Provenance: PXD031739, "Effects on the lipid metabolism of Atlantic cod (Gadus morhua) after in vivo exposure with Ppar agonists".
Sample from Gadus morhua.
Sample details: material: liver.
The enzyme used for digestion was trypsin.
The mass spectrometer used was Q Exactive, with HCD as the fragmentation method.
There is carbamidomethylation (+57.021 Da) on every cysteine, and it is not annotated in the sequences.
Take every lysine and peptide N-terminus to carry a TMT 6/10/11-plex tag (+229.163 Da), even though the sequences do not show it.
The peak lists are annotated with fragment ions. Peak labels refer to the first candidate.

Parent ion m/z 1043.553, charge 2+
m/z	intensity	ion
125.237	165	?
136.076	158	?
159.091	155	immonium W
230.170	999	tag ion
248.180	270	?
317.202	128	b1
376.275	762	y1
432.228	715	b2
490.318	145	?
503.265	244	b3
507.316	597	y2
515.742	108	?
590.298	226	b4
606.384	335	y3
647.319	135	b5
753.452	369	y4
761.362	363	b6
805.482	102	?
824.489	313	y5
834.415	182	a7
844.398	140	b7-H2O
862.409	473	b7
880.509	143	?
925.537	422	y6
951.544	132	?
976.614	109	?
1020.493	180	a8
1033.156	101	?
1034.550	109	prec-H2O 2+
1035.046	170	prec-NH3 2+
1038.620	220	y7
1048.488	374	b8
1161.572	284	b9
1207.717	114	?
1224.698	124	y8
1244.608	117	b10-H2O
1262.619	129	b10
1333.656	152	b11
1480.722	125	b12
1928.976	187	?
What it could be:
#1 SDASGNTWLTAFVMK: very high
Modifications: only the fixed ones
Backbone bonds with an ion: 14 of 14
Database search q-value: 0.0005
Order not fixed by the main ion series: none